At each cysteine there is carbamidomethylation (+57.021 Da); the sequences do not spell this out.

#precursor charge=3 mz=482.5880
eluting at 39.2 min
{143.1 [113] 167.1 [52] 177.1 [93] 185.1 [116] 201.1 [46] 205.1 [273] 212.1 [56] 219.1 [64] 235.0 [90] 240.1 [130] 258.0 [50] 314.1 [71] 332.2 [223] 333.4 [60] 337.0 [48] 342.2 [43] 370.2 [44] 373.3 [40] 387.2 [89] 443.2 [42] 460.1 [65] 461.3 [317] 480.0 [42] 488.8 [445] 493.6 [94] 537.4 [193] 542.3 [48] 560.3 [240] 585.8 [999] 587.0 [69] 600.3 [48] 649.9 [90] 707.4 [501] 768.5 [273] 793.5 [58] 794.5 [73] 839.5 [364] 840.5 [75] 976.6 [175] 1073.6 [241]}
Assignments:
- 185.1: y_1+ +R(+10.01)
- 314.1: y_2+ +E
- 768.5: y_8+
- 839.5: y_9+ +A
- 976.6: y_10+ +H
- 488.8: y_10++
- 1073.6: y_11+ +P
- 537.4: y_11++
- 585.8: y_12++ +P
- 649.9: y_14++ +GA
- 205.1: b_2+ +FG
- 373.3: b_4+ +AP
- 167.1: y_1-H2O+
- 480.0: y_10-H2O++
- 258.0: b_3-H2O+
- 177.1: a_2+
- 840.5: y_9+ iso1
Matches:
#1 FGAPPHAGGGIGLER(+10.01) | almost certain
Calculated monoisotopic mass: 1444.7451 Da; Matched intensity: 58%; Cleavages seen: 9 of 14; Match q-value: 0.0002; Taxon: Homo sapiens; Observed mass: 1444.742 Da; Order not shown by the fragments: G8-L13

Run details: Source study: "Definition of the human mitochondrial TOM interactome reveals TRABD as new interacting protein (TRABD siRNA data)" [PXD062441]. Organism(s): Homo sapiens. Recorded for this sample: strain: HEK293 Flp-In T-REx; material: whole cell lysate; medium: SILAC DMEM high glucose with 10% dialyzed FBS; time: 72 h after siRNA transfection; silac mix: TRABD siRNA versus non-targeting siRNA. The proteins had been digested by trypsin. Instrument = Orbitrap Ascend; fragmentation = HCD. The fragment scans are low resolution (about ±0.5 m/z).